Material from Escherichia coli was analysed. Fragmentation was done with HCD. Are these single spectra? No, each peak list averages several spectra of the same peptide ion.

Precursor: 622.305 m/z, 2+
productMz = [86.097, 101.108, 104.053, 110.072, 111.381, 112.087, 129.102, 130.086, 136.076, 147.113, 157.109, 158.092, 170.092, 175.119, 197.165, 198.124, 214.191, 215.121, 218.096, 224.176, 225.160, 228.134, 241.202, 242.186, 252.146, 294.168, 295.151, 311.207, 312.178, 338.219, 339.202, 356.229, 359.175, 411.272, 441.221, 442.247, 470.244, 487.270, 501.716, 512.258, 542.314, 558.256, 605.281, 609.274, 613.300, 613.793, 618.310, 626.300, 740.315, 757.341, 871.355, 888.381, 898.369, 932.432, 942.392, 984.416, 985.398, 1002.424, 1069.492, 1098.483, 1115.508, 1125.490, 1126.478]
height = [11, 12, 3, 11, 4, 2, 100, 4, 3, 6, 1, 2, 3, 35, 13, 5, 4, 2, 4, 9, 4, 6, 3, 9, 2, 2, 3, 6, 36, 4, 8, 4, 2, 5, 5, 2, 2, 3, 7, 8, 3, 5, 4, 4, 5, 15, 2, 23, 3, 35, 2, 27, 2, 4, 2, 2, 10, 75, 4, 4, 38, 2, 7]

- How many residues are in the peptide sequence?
  10 residues.

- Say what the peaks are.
  1002.42 y8
1115.51 y9
312.18 y2
757.34 y6
175.12 y1
888.38 y7
626.30 y5
613.79 precursor-17^2
101.11 a1
110.07 immonium H
86.10 immonium L/I
985.40 y8-17
224.18 b2-18
242.19 b2
512.26 y4
339.20 b3-17
501.72 y8^2
228.13 internal LN
613.30 precursor-18^2
558.26 y9^2
441.22 y3
932.43 b8
225.16 b2-17
338.22 b3-18
214.19 a2
1098.48 y9-17
356.23 b3
1069.49 b9
609.27 y5-17
295.15 y2-17
104.05 immonium M
487.27 b4
740.32 y6-17
359.18 internal LNM
470.24 b4-17
618.31 b5
158.09 y1-17
984.42 y8-18
112.09 immonium R-17
871.36 y7-17
294.17 y2-18
157.11 y1-18

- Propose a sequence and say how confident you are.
  KLNMMNAEHR - very high